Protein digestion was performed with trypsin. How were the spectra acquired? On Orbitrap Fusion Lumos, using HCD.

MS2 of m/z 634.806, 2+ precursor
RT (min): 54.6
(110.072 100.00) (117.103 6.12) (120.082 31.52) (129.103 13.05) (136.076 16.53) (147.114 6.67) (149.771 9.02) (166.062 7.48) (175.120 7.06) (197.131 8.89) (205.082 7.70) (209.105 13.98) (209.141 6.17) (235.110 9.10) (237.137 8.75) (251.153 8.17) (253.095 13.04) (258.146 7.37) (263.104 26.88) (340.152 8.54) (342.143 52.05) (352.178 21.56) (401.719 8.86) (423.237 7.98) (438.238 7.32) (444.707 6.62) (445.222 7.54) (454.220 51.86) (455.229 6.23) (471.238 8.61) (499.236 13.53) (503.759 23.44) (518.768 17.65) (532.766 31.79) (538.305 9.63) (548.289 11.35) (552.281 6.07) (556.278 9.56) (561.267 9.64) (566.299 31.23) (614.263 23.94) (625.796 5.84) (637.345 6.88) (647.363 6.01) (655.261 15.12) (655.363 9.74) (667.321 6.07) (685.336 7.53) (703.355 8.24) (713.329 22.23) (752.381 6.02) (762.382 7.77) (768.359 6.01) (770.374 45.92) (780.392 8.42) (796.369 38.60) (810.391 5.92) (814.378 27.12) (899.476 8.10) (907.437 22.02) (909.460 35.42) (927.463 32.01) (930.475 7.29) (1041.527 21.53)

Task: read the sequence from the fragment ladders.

The precursor at m/z 634.806, charge 2+, has a neutral mass of 1267.597 Da.

y series, read from the C-terminus, beginning at water plus a proton (19.018):
y(n) 205.082: +186.064 = a gap (could be W, or A + D, or E + G, in either order)
y(n) 342.143: +137.061 = H
y(n) 455.229: +113.086 = L/I
y(n) 556.278: +101.049 = T
y(n) 770.374: +214.096 = a gap (could be D + V, in either order)
y(n) 907.437: +137.063 = H
Gap from the last y ion to MH+: 361.17 = a gap of unknown composition

Take a proton (1.007) as the start and read the b series from the N-terminus:
b2 263.104: +262.097 = a gap (could be D + F, or M + M, in either order)
b4 499.236: +236.132 = a gap (could be H + V, in either order)
b5 614.263: +115.027 = D
b6 713.329: +99.066 = V
b7 814.378: +101.049 = T
b8 927.463: +113.085 = L/I
(MH+ - H2O) less the final b ion: 323.13 = a gap (could be H + W, in either order)

Given the precursor mass, the b ion at 263.104 and the y ion at 907.437 break bonds that are 99.07 apart: V

Result: (262.097 Da)VHDVTLH(186.064 Da), incomplete where a mass is shown. L = Leu or Ile.

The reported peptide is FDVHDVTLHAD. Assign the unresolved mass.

262.097 Da is FD, whose residues add up to 262.095.
186.064 Da is AD, whose residues add up to 186.064.
Its calculated mass is 1267.583 Da, and the precursor gives 1267.597.

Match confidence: 99%
Explained peaks:
- 205.082: y2+
- 342.143: y3+
- 455.229: y4+
- 556.278: y5+
- 770.374: y7+
- 907.437: y8+
- 454.220: y8++
- 503.759: y9++
- 561.267: y10++
- 263.104: b2+
- 499.236: b4+
- 614.263: b5+
- 713.329: b6+
- 814.378: b7+
- 927.463: b8+
- 532.766: b9++
- 637.345: y6-H2O+
- 796.369: b7-H2O+
- 909.460: b8-H2O+
- 235.110: a2+
- 471.238: a4+
- 685.336: a6+
- 625.796: p-H2O++
- 209.105: int. HA
- 209.141: int. VH-CO
- 237.137: int. VH
- 251.153: int. LH
- 253.095: int. HD
- 423.237: int. TLHA
- 110.072: Imm-H
- 120.082: Imm-F